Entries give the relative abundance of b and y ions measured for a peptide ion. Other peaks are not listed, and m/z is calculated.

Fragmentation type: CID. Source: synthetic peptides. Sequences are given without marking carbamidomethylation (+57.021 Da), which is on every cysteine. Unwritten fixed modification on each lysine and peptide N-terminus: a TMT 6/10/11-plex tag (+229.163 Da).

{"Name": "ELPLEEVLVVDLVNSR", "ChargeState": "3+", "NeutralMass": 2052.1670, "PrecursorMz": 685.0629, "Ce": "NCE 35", "peak_mz": [376.194,475.262,802.442,703.373,901.510,940.519,588.346,359.213,262.151,1014.594,1039.587,1152.671,472.297,507.801,811.476,1251.740,451.259,557.335,569.350,621.856], "ab": [1000,914,886,828,486,429,343,200,171,171,171,86,57,57,57,57,29,29,29,29], "assignment": ["y3","y4","y7","y6","y8","b6","y5","b1","y2","y9","b7","b8","b2","y9²⁺","b5","b9","y8²⁺","y10²⁺","b3","y11²⁺"]}

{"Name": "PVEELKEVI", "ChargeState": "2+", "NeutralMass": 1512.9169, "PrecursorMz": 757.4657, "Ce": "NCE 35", "peak_mz": [691.918,642.384,577.863,555.334,717.471,684.377,830.555,959.597,1088.640,426.291,797.461,1187.708,544.824,594.358,1283.761], "ab": [1000,820,320,160,160,140,140,130,110,70,60,30,10,10,10], "assignment": ["b8²⁺","b7²⁺","b6²⁺","b3","y4","b4","y5","y6","y7","b2","b5","y8","y7²⁺","y8²⁺","b7"]}

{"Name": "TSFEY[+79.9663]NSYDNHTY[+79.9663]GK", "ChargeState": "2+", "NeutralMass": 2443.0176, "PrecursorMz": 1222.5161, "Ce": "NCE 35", "peak_mz": [1028.476,1143.503,1416.556,1051.433,694.361,1138.466,914.433,433.297,937.391,1667.658,565.318,676.327,777.375,1393.599,1301.529,1034.882,1013.895,376.276,1530.599,418.250,834.332,875.839,697.303,940.361,1306.567,1750.671], "ab": [1000,960,600,330,310,290,280,180,180,160,150,150,150,140,130,120,110,100,100,90,90,90,80,60,60,40], "assignment": ["y6","y7","b9","b6","b4","b7","y5","y2","b5","b11","b3","y3","y4","y9","b8","b14²⁺","y13²⁺","y1","b10","b2","b11²⁺","y11²⁺","y9²⁺","y12²⁺","y8","y11"]}